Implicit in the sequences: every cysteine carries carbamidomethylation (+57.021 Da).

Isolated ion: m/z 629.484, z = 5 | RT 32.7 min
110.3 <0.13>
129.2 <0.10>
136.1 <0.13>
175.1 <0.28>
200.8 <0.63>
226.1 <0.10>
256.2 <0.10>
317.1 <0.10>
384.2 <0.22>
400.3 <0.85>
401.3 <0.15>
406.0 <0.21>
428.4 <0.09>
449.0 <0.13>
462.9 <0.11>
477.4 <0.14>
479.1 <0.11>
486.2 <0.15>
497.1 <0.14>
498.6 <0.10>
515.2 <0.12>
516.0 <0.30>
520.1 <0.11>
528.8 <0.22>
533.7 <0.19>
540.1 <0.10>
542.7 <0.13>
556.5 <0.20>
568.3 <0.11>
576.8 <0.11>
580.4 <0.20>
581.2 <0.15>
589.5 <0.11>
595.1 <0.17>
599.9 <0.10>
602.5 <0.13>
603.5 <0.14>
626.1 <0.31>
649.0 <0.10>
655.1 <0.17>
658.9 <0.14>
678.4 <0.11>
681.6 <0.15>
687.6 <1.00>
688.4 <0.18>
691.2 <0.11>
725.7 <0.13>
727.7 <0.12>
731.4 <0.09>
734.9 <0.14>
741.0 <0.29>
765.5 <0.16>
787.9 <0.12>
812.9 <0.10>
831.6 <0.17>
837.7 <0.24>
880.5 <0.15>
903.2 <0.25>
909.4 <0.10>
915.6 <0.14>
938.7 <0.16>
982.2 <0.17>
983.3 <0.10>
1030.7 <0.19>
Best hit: MDHLAKDICPSAMGYHNQGHDSYDPKR
Probability: 99%
Modifications: only the fixed ones | Elemental formula: C132H199N41O43S3 | Calculated monoisotopic mass: 3142.3808 Da | Explained intensity: 43% | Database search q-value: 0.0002 | Precursor neutral mass: 3142.384 Da | Residues whose order the peaks leave open: M1-H3, K6-I8, M13-H20, P25-K26
What each peak is: y1 at 175.1 | y3 at 400.3 | y3++ at 200.8 | y4 at 515.2 | y5 at 678.4 | y6 at 765.5 | y7 at 880.5 | y15++ at 903.2 | y16++ at 938.7 | y17++ at 982.2 | y18++ at 1030.7 | y18+++ at 687.6 | b3 at 384.2 | b4 at 497.1 | b5 at 568.3 | b8++ at 462.9 | immonium H at 110.3 | immonium Y at 136.1 | y3 isotope at 401.3

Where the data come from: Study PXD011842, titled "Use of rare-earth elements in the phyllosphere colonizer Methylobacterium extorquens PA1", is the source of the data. The sample analysed here came from Methylorubrum extorquens PA1. Cleavage enzyme: trypsin. Mass spectrometer Orbitrap Fusion, fragmentation HCD. MS2 resolution: low (0.5 m/z tolerance).